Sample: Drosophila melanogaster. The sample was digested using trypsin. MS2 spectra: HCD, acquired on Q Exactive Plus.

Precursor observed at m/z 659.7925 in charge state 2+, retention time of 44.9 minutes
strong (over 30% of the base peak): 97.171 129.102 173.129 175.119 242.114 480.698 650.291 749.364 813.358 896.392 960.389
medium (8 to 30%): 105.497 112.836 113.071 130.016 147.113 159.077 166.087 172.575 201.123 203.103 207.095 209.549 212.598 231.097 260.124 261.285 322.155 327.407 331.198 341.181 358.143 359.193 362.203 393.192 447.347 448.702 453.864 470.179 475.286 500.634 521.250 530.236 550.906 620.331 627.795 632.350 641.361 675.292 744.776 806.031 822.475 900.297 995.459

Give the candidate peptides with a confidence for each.
ASTVM(ox)YEQAM(ox)R 99%

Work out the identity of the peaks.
{"159.077": "b2", "173.129": "internal TV-28", "175.119": "y1", "201.123": "internal TV", "242.114": "b3-18", "260.124": "b3", "322.155": "y2", "331.198": "a4", "341.181": "b4-18", "359.193": "b4", "393.192": "y3", "448.702": "y7-64^2+", "480.698": "y7^2+", "521.250": "y4", "530.236": "y8^2+", "627.795": "precursor-64^2+", "650.291": "y5", "813.358": "y6", "896.392": "y7-64", "960.389": "y7", "995.459": "y8-64"}